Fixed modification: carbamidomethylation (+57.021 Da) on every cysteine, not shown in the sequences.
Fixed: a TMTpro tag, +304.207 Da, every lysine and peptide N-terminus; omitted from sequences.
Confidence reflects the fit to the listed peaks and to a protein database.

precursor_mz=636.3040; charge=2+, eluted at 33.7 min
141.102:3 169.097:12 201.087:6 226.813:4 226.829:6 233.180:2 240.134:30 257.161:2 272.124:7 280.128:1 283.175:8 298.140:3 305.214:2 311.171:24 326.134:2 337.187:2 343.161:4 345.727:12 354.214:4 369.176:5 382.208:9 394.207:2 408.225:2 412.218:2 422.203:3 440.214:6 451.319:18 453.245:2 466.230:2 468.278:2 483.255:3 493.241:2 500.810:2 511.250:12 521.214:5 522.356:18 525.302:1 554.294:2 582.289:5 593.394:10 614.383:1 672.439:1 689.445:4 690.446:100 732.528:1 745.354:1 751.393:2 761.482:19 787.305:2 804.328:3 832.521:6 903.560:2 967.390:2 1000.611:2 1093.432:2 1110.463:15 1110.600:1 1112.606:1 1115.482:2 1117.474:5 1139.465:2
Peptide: YGPEGCER [90%]
Modifications: only the fixed ones
Calculated mass: 1270.5937 Da
Precursor error: -0.2 ppm
Matched intensity: 4%
Protein match: Xaa-Pro aminopeptidase (pepP, Q6MR92)
Identified fragments:
305.214  tag ion
468.278  b1+
521.214  y4+
525.302  b2+
751.393  b4+
787.305  y7-NH3+
804.328  y7+

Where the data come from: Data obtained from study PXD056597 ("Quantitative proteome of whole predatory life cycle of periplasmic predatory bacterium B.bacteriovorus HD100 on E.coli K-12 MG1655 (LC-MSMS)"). Taxonomy: Bdellovibrio bacteriovorus HD100. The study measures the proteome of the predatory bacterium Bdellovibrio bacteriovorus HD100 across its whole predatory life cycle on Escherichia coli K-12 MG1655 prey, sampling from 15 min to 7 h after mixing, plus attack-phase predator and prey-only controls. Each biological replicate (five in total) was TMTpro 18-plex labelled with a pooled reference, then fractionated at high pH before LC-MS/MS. Sample details: strain: HD100 and K-12 MG1655; material: cell pellet; genotype: wild type; medium: Ca/HEPES buffer. The proteins were cleaved with trypsin. Instrument for these spectra: Orbitrap Fusion Lumos.